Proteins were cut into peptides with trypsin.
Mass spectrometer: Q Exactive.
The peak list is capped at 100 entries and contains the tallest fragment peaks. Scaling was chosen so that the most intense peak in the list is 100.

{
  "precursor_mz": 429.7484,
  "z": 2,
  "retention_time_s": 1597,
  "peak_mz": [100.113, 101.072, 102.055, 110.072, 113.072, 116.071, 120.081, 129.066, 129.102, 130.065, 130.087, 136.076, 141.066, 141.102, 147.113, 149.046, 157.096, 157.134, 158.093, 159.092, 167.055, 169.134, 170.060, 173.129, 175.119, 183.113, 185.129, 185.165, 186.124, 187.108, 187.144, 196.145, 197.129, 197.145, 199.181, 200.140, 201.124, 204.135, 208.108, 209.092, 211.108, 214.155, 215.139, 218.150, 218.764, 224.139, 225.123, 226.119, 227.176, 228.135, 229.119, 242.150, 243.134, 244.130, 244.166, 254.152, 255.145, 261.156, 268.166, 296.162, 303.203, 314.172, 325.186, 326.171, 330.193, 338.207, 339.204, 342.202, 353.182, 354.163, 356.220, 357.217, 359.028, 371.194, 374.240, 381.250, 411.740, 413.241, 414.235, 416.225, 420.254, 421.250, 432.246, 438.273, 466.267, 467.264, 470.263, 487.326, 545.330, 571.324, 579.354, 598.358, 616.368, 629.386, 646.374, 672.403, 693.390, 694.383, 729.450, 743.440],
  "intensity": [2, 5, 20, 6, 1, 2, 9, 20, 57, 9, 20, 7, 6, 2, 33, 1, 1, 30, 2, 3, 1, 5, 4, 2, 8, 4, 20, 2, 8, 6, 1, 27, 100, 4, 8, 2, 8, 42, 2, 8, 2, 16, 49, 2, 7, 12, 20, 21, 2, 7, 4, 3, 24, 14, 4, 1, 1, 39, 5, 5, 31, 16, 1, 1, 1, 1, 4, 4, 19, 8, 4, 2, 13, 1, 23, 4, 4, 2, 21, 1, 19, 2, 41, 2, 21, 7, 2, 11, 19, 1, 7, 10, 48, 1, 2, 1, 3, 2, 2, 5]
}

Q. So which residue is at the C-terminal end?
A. Lysine [K].

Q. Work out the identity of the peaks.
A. y(1) 147.11, y(2) 204.14, y(3) 303.20, y(4) 432.25, y(5) 545.33, y(6) 616.37, y(7) 729.45, b(2) 243.13, b(3) 314.17, y(1)-H2O 129.10, y(1)-NH3 130.09, y(2)-H2O 186.12, y(2)-NH3 187.11, y(4)-H2O 414.24, y(6)-H2O 598.36, y(7)-H2O²⁺ 356.22, b(2)-H2O 225.12, b(3)-H2O 296.16, b(7)-H2O 694.38, a(1) 102.06, a(2) 215.14, internal IEV 342.20, internal AIEV 413.24

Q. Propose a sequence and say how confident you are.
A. ELAIEVGK
Confidence: 90%